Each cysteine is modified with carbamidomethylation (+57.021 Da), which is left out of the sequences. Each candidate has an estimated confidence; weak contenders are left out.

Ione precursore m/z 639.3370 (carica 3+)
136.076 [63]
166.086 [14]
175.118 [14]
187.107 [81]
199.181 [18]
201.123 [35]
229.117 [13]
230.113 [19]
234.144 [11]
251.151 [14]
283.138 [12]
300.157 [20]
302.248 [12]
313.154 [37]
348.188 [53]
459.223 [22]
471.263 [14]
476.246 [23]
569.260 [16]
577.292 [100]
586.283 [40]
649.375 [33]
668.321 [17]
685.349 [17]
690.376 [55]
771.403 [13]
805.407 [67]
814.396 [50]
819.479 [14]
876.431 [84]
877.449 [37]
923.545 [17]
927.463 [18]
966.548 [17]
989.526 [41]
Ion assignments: y2 +SK = 234.144; y3 +N = 348.188; y4 +Q = 476.246; y5 +T = 577.292; y6 +I = 690.376; y7 +D = 805.407; y8 +A = 876.431; y9 +L = 989.526; b5 = 586.283; b6 +V = 685.349; b7 +E = 814.396; b8 +I = 927.463; y3-NH3^2 = 166.086; y4-NH3 = 459.223; y4-NH3^2 = 230.113; b5-NH3 = 569.260; b6-NH3 = 668.321; a2 = 187.107; VE-CO internal = 201.123; VE internal = 229.117; AVE internal = 300.157
What it could be: {"DVEK[Carbamyl]AVEILADITQNSK": "moderate, 80%", "[Carbamyl]-DVEKAVEILADITQNSK": "very low, 10%"}
Localization is not certain.
Source protein: Mitochondrial-processing peptidase subunit beta (DPMN_120797, A0A9D4JT09) | Location: 140-156 | Measured neutral mass: 1914.989 Da

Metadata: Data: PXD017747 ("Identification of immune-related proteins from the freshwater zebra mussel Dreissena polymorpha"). Organism: Dreissena polymorpha. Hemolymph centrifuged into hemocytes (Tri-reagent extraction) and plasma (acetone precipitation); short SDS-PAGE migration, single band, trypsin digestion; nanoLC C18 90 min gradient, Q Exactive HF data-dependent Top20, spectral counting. Proteins were digested with trypsin. The data come from Q Exactive HF.